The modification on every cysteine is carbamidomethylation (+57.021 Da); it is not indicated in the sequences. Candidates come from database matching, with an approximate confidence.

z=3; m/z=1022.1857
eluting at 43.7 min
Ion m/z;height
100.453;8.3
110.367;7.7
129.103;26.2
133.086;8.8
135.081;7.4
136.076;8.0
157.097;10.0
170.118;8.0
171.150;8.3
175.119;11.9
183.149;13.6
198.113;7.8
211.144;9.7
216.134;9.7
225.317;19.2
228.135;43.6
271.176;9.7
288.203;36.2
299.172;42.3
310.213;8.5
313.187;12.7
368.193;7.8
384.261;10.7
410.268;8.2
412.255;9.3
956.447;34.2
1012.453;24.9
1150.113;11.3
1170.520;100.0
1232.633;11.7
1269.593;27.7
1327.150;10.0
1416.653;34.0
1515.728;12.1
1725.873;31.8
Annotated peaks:
175.119: y(1)
288.203: y(2)
1012.453: y(8)
1170.520: y(10)
1269.593: y(11)
1416.653: y(12)
1515.728: y(13)
1725.873: y(15)
1327.150: y(23)++
157.097: b(2)
228.135: b(3)
299.172: b(4)
412.255: b(5)
271.176: y(2)-NH3
129.103: a(2)
384.261: a(5)
183.149: int PI-CO
211.144: int PI
216.134: int SK
310.213: int PIV
313.187: int SKP
136.076: imm(Y)
Match: VGAAISM(+15.99)TYITSKPIVFVGTGQTYCDLR - fairly confident, 90%
Formula: C136H218N34O42S2 | Error: -1.8 ppm | Matched intensity: 77% | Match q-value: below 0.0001 | Protein match: Signal recognition particle receptor subunit alpha (Srpra, Q9DBG7) | Organism: Mus musculus | Precursor neutral mass: 3063.535 Da

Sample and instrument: The sample was prepared from Mus musculus. Conditions of this sample: strain: NIH3T3; material: cell lysate; extract: biotinylated 20(S)-hydroxycholesterol probe pulldown. Proteolytic enzyme: trypsin. Acquired with HCD fragmentation.